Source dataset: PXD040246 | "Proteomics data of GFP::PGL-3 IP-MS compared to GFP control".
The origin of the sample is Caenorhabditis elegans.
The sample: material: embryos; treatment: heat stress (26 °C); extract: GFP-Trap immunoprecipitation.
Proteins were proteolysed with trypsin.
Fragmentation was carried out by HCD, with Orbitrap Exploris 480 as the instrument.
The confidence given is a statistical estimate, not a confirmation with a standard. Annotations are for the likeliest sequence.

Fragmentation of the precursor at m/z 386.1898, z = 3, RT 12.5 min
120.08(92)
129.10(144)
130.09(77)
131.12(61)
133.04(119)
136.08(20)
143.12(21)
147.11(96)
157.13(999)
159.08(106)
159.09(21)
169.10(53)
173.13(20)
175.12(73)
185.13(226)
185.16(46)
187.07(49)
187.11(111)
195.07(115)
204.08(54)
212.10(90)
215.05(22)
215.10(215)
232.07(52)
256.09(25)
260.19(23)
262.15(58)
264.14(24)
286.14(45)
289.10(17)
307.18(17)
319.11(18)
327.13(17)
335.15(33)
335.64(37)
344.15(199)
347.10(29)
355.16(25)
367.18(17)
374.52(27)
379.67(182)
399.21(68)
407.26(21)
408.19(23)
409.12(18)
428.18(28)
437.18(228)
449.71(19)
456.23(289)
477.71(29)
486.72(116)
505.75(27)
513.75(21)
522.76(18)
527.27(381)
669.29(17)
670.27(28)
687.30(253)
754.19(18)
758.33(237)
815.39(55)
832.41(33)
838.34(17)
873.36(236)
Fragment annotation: y1 +R at 175.12, y2 +S at 262.15, y3 +H at 399.21, y4 +G at 456.23, y5 +A at 527.27, y5(2+) at 264.14, y6 +C[+57.0215] at 687.30, y6(2+) at 344.15, y7 +A at 758.33, y7(2+) at 379.67, y8 +D at 873.36, y8(2+) at 437.18, y9(2+) +V at 486.72, b2 +AI at 185.13, y6-17 at 670.27, y6-18(2+) at 335.15, y6-17(2+) at 335.64, y8-18(2+) at 428.18, y9-18(2+) at 477.71, a2 at 157.13, int DA-28 at 159.08, int DA at 187.07, int VD-28 at 187.11, int AC[+57.0215]-28 at 204.08, int VD at 215.10, int AC[+57.0215] at 232.07, int VDA at 286.14, int C[+57.0215]AG at 289.10, int DAC[+57.0215] at 347.10, immonium C(cam) at 133.04
Ranking:
1. AIVDAC[+57.0215]AGHSR - 99%
Elemental formula: C46H77N17O16S; Monoisotopic mass: 1155.5455 Da; Mass error: +1.8 ppm; Intensity explained: 77%; Bonds covered: 9 of 10; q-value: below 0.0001; Protein match: Telomere_reg-2 domain-containing protein (CELE_F55A12.5, O01756); Protein's organism: Caenorhabditis elegans; Residues whose order the peaks leave open: A1-I2